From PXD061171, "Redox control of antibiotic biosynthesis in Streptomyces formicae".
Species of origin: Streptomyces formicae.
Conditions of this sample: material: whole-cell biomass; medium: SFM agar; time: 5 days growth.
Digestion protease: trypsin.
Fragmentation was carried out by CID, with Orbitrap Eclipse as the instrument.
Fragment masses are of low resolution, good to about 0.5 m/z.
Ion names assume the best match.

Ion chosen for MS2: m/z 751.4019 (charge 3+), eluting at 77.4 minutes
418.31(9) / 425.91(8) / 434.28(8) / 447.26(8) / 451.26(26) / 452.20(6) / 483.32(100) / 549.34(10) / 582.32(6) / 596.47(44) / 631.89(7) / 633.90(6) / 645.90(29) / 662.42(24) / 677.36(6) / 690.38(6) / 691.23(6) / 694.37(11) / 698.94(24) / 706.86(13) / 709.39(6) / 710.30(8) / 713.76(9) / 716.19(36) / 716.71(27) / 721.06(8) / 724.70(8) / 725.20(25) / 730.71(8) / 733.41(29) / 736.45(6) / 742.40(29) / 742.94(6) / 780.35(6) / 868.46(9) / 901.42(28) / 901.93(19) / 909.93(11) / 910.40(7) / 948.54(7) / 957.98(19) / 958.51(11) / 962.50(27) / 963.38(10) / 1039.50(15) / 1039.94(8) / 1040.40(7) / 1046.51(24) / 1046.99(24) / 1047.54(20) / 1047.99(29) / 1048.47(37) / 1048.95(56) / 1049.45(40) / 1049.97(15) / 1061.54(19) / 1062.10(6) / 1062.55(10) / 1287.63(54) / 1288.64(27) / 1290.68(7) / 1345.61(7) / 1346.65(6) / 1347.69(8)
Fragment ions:
- y3 +IYR, 451.26
- y8, 962.50
- y9 +V, 1061.54
- y11 +PE, 1287.63
- y15^2, 909.93
- b4^2, 425.91
- b5^2 +D, 483.32
- b8 +PEV, 1290.68
- b8^2, 645.90
- b14^2, 957.98
- b15^2 +Y, 1039.50
- y6-17, 733.41
- b5-17, 948.54
- b10-18^2, 742.94
- b3 or b9^2, 694.37
- y3 isotope, 452.20
- y8 isotope, 963.38
- y11 isotope, 1288.64
Ranked matches:
- [TMTpro]-EFIRDPEVPDGIEIYR, probability 99%
Explained intensity: 36% | Backbone bonds with an ion: 8 of 15 | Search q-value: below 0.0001 | Protein's organism: Streptomyces formicae | Order not shown by the fragments: F2-R4, P6-E7, P9-E13